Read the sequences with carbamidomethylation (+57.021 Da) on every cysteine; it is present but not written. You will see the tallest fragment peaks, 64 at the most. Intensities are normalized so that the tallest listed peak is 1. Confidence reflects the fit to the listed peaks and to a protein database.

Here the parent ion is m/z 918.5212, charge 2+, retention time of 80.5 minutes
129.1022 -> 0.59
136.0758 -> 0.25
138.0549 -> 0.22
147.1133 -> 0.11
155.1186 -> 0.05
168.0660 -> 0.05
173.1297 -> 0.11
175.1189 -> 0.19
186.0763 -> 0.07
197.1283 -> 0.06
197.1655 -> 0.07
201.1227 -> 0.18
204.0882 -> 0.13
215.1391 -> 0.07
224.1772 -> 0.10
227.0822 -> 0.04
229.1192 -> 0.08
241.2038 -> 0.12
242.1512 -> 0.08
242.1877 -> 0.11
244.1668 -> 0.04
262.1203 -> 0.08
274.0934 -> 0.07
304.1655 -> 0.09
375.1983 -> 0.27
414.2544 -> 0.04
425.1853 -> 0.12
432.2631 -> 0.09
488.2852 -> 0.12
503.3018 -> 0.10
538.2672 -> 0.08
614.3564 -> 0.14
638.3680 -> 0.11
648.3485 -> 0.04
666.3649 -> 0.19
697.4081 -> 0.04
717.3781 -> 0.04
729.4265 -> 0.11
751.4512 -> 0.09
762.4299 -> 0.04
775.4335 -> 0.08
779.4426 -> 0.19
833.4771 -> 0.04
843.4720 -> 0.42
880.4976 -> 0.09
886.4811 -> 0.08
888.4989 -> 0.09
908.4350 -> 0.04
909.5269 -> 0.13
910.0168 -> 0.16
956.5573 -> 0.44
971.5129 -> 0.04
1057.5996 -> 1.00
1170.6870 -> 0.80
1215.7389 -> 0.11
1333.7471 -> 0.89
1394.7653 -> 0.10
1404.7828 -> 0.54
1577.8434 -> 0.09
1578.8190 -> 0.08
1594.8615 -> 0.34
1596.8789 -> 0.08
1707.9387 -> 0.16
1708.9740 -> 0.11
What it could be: {"KLW(kyn)AYLTINQLLAER": "strong, 90%"}
Theoretical neutral mass: 1835.0305 Da
Precursor mass error: -1.5 ppm
Backbone bonds with an ion: 13 of 14
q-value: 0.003
Protein's organism: Homo sapiens
Observed mass: 1835.028 Da
Order not shown by the fragments: Q10-L11
Assignments:
m/z 175.1189: y1
m/z 304.1655: y2
m/z 375.1983: y3
m/z 488.2852: y4
m/z 729.4265: y6
m/z 843.4720: y7
m/z 956.5573: y8
m/z 1057.5996: y9
m/z 1170.6870: y10
m/z 1333.7471: y11
m/z 1404.7828: y12
m/z 1594.8615: y13
m/z 1707.9387: y14
m/z 242.1877: b2
m/z 432.2631: b3
m/z 503.3018: b4
m/z 666.3649: b5
m/z 779.4426: b6
m/z 880.4976: b7
m/z 1577.8434: y13-NH3
m/z 224.1772: b2-H2O
m/z 414.2544: b3-H2O
m/z 648.3485: b5-H2O
m/z 762.4299: b6-NH3
m/z 638.3680: a5
m/z 751.4512: a6
m/z 909.5269: prec-H2O^2
m/z 910.0168: prec-NH3^2
m/z 197.1283: LT-H2O internal
m/z 215.1391: LT internal
m/z 242.1512: QL internal
m/z 262.1203: W(kyn)A internal
m/z 425.1853: W(kyn)AY internal
m/z 538.2672: LW(kyn)AY internal
m/z 136.0758: imm. Y

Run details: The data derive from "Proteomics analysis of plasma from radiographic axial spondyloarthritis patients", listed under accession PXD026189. Biological source: Homo sapiens. Enzymatic digestion was performed using trypsin. Instrument for these spectra: Q Exactive HF.